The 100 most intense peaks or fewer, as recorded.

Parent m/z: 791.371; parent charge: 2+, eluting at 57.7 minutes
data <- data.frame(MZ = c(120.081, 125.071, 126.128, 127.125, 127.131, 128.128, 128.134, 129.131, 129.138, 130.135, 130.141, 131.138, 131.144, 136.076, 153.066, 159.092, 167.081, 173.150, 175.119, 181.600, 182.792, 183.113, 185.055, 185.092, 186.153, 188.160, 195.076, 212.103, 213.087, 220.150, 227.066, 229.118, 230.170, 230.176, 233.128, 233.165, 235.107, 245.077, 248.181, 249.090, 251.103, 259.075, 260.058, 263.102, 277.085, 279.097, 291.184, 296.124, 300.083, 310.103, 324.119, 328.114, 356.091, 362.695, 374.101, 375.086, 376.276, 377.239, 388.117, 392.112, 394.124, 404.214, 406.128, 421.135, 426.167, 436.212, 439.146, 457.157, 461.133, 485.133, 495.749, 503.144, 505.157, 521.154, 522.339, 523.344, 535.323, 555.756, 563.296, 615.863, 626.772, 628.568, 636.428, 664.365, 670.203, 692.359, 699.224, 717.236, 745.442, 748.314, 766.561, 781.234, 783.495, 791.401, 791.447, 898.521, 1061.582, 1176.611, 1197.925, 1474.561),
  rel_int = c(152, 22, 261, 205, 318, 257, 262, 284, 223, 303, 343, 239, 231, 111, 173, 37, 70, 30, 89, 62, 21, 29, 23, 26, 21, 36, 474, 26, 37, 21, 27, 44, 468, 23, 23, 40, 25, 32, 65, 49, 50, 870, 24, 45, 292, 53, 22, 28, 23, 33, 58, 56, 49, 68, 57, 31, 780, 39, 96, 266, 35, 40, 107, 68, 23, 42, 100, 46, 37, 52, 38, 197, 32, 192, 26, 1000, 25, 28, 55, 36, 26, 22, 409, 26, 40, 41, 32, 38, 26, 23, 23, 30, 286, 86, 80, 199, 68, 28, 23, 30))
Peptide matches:
  (+42.01)-SM(+15.99)EDYDFLFK(+229.16) - 0.99
Modified residues: acetylation on the N-terminus, oxidation on M2 and a TMT 6/10/11-plex tag on K10
Elemental formula: C70[13C]4H105N12[15N]O23S
Monoisotopic mass: 1580.7272 Da
Bond coverage: 8 of 9
Precursor neutral mass: 1580.727 Da
Residues whose order the peaks leave open: S1-M2
What each peak is:
120.081: imm(F)
126.128: reporter ion
127.125: reporter ion
127.131: reporter ion
128.128: reporter ion
128.134: reporter ion
129.131: reporter ion
129.138: reporter ion
130.135: reporter ion
130.141: reporter ion
131.138: reporter ion
131.144: reporter ion
136.076: imm(Y)
213.087: b2-CH4SO
227.066: internal ED-H2O
230.170: tag ion
235.107: internal DF-CO
245.077: internal ED
249.090: a2
251.103: internal DY-CO
259.075: b2-H2O
263.102: internal DF
277.085: b2
279.097: internal DY
374.101: internal M(+15.99)ED-H2O
376.276: y1
388.117: b3-H2O
392.112: internal M(+15.99)ED
394.124: internal DYD
406.128: b3
426.167: internal YDF
457.157: b4-CH4SO
503.144: b4-H2O
521.154: b4
523.344: y2
636.428: y3
781.234: b6-H2O
783.495: y4
898.521: y5
1061.582: y6
1176.611: y7

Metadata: The specimen is from Rattus norvegicus. Peptides were generated by digestion with trypsin. Fragmentation: HCD; instrument: Orbitrap Fusion.